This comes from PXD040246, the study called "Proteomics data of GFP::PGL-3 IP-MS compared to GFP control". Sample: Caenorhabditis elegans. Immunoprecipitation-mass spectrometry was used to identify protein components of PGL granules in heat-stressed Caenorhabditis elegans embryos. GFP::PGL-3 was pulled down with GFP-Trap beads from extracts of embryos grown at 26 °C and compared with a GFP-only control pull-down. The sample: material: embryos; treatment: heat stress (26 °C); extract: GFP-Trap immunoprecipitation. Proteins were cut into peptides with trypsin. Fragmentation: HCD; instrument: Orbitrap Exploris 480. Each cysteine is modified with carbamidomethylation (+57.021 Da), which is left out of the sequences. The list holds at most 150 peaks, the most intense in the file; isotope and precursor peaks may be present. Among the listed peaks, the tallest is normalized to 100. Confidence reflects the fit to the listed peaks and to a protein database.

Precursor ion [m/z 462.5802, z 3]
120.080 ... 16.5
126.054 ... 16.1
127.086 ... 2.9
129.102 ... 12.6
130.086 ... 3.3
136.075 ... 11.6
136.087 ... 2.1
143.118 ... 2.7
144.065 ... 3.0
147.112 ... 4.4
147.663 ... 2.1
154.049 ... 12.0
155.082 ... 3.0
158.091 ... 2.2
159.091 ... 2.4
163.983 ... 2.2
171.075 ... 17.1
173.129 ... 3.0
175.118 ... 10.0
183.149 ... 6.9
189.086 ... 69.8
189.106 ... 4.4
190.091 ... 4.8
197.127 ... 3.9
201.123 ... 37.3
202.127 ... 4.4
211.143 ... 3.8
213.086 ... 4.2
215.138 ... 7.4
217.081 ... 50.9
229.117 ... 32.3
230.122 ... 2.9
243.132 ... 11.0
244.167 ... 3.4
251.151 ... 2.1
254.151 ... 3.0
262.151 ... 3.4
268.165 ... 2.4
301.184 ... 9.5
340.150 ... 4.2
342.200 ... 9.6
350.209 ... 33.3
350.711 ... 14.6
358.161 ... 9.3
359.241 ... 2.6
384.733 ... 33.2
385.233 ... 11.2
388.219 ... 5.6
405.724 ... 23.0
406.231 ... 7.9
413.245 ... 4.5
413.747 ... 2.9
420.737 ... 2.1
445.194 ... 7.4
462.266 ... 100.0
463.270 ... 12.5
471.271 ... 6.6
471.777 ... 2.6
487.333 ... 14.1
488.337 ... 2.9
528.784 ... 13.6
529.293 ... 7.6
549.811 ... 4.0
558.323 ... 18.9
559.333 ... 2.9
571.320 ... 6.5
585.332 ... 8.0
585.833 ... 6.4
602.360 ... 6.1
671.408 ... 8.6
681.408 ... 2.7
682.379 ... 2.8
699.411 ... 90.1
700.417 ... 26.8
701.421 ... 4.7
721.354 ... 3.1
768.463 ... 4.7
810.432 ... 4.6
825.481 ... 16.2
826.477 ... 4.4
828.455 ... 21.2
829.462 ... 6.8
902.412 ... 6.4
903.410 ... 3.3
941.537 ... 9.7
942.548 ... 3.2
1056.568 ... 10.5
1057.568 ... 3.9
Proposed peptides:
#1 SEIDIEPDAIRK | 99%
Mods: none | Precursor mass error: -0.7 ppm | Share of listed intensity explained: 58% | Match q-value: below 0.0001 | From protein: DreBriN 1/DreBriN-like (Where Drebrin is from Developmentally REgulated BRaIN protein) family homolog (dbn-1, Q9XUT0) | Protein's organism: Caenorhabditis elegans | Neutral mass: 1384.719 Da | Order taken from the database: S1-E2, A9-R11
Peak annotations: 129.102 (y1-H2O); 130.086 (y1-NH3); 147.112 (y1); 189.086 (a2); 190.091 (a2 13C); 201.123 (internal ID-CO); 202.127 (internal ID-CO 13C); 213.086 (internal PD); 215.138 (internal EI-CO); 217.081 (b2); 229.117 (internal ID); 230.122 (internal ID 13C); 243.132 (internal EI); 244.167 (y4(2+)); 340.150 (internal EID-H2O); 342.200 (internal IDI); 350.209 (y6(2+)); 350.711 (y6(2+) 13C); 358.161 (internal EID); 405.724 (y7-H2O(2+)); 445.194 (b4); 471.271 (y8(2+)); 471.777 (y8(2+) 13C); 487.333 (y4); 488.337 (y4 13C); 528.784 (y9(2+)); 585.332 (y10(2+)); 585.833 (y10(2+) 13C); 602.360 (y5); 681.408 (y6-H2O); 682.379 (y6-NH3); 699.411 (y6); 700.417 (y6 13C); 701.421 (y6 13C2); 828.455 (y7); 829.462 (y7 13C); 941.537 (y8); 942.548 (y8 13C); 1056.568 (y9); 1057.568 (y9 13C)